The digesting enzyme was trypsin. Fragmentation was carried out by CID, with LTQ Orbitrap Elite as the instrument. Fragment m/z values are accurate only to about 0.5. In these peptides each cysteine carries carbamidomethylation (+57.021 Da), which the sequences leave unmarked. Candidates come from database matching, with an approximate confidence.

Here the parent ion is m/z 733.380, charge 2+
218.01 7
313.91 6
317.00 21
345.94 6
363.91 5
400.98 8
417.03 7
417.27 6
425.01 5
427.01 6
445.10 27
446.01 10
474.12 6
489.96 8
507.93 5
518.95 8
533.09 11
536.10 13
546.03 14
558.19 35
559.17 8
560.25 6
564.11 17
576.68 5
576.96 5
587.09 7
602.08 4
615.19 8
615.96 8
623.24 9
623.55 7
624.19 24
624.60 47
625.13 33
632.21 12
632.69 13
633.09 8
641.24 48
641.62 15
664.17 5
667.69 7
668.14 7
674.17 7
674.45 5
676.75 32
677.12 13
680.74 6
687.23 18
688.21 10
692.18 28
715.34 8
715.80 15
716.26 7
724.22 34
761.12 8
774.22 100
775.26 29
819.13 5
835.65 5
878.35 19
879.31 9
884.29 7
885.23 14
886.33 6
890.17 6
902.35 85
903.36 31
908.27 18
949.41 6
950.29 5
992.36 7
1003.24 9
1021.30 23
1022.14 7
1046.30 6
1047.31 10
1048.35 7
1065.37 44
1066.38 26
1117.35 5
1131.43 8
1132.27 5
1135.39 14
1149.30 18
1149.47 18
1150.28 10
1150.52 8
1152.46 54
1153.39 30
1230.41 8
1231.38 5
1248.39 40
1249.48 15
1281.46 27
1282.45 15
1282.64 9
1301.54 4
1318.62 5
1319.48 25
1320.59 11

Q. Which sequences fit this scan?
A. IAESYQSELQVAK, probability 99%

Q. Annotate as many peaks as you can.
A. 218.01: y_2 | 313.91: b_3 | 317.00: y_3 | 400.98: b_4 | 427.01: y_4-H2O | 445.10: y_4 | 446.01: y_4 isotope | 533.09: y_9 2+ | 536.10: a_5 | 546.03: b_5-H2O | 558.19: y_5 | 559.17: y_5 isotope | 564.11: b_5 | 576.68: y_10 2+ | 641.24: y_11 2+ | 664.17: a_6 | 674.17: b_6-H2O | 676.75: y_12 2+ | 687.23: y_6 | 688.21: y_6 isotope | 692.18: b_6 | 724.22: precursor-H2O 2+ | 761.12: b_7-H2O | 774.22: y_7 | 775.26: y_7 isotope | 884.29: y_8-H2O | 890.17: b_8-H2O | 902.35: y_8 | 903.36: y_8 isotope | 908.27: b_8 | 1003.24: b_9-H2O | 1021.30: b_9 | 1022.14: b_9 isotope | 1065.37: y_9 | 1066.38: y_9 isotope | 1131.43: b_10-H2O | 1135.39: y_10-NH3 | 1149.47: b_10 | 1150.28: b_10 isotope | 1152.46: y_10 | 1153.39: y_10 isotope | 1230.41: b_11-H2O | 1248.39: b_11 | 1249.48: b_11 isotope | 1281.46: y_11 | 1282.45: y_11 isotope | 1301.54: b_12-H2O | 1319.48: b_12 | 1320.59: b_12 isotope

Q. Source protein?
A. non-specific protein-tyrosine kinase (A4A59_25990, A0A154IDW1, Rhizobium leguminosarum), residues 359 to 371 (not unique: other genes encoding it, 12).

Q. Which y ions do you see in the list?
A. y2, y3, y4, y5, y6, y7, y8, y9, y10, y11 and y12.

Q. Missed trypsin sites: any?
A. There are none.

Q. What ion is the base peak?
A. The annotation at m/z 774.22 is y_7, which stands for the last 7 residues (SELQVAK), charge 1+.